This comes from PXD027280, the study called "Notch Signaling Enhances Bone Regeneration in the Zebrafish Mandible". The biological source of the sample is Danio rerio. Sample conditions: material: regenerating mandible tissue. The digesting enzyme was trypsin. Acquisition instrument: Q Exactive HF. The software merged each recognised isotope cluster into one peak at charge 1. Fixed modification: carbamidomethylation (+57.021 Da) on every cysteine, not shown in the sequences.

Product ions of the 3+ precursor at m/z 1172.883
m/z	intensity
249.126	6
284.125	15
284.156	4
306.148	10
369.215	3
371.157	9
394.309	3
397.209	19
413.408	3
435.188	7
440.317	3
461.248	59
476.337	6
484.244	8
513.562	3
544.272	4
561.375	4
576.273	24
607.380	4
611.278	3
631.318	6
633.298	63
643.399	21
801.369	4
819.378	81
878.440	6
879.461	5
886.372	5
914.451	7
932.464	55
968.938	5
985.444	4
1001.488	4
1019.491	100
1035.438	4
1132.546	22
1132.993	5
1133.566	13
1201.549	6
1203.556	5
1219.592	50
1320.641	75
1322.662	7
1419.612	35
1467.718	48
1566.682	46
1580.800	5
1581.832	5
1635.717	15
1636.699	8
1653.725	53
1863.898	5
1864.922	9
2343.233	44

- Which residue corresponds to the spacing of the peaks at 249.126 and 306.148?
  The separation is 57.022, consistent with glycine (G) at residue mass 57.021.

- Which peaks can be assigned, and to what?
  461.248 (y5); 576.273 (y6 +N[+0.9840]); 633.298 (y7 +G); 819.378 (y8 +W); 932.464 (y9 +L); 1019.491 (y10 +S); 1219.592 (y12 +SL); 1320.641 (y13 +T); 1467.718 (y14 +F); 1580.800 (y15 +L); 1863.898 (y18 +PGE); 249.126 (b2 +TF); 306.148 (b3 +G); 435.188 (b4 +E); 1419.612 (b13); 1566.682 (b14 +F); 1653.725 (b15 +S); 968.938 (b18^2 +PGE); 801.369 (y8-18); 914.451 (y9-18); 1001.488 (y10-18); 1635.717 (b15-18); 1636.699 (b15-17); 284.125 (int GEP); 371.157 (int GEPS); 397.209 (int PGEL)

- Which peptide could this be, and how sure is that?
  TFGEPSGSHQEYVFSPGELFTSLSLWGN[+0.9840]GAGTR
P(correct): 0.99

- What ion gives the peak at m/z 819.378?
  The ion observed at m/z 819.378 is y8. It represents the last 8 residues (WGNGAGTR), charge 1+.

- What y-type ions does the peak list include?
  y5, y6, y7, y8, y9, y10, y12, y13, y14, y15 and y18.

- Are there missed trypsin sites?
  Missed cleavages: none.

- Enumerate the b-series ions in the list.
  b2, b3, b4, b13, b14, b15 and b18.